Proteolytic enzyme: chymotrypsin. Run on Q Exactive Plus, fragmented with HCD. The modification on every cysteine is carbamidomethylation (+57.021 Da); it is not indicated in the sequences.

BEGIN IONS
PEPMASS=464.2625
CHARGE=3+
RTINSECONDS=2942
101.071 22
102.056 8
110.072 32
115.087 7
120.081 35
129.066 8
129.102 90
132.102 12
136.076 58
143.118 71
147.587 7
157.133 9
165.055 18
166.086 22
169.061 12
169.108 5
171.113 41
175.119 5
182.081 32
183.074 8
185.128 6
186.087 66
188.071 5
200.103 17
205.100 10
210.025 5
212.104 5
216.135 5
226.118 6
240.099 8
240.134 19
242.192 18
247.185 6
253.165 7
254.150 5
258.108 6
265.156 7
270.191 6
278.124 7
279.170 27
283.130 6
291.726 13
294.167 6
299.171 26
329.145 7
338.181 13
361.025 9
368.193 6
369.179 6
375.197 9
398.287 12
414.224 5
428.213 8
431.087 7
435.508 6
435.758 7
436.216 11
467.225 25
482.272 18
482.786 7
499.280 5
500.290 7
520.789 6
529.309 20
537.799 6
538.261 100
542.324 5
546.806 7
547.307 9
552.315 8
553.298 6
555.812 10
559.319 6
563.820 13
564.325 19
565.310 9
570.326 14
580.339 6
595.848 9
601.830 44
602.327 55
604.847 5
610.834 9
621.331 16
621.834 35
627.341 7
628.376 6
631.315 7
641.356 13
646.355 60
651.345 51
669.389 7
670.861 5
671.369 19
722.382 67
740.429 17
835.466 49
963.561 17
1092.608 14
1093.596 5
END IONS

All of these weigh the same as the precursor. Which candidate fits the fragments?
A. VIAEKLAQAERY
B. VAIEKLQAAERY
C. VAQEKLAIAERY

C: VAQEKLAIAERY. Matched ions (b and y): 6 for A, 8 for B and 17 for C.

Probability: 99%
Annotation: 101.071 immonium Q | 102.056 immonium E | 136.076 immonium Y | 143.118 a2 | 157.133 int(LA-CO) | 171.113 b2 | 182.081 y1 | 185.128 int(LA) | 200.103 int(AQ) | 240.099 int(QE-H2O) | 258.108 int(QE) | 299.171 b3 | 329.145 int(AQE) | 338.181 y2 | 428.213 b4 | 467.225 y3 | 537.799 y9-H2O++ | 538.261 y4 | 546.806 y9++ | 601.830 y10-H2O++ | 602.327 y10-NH3++ | 610.834 y10++ | 646.355 y11++ | 651.345 y5 | 669.389 b6 | 722.382 y6 | 740.429 b7 | 835.466 y7 | 963.561 y8 | 1092.608 y9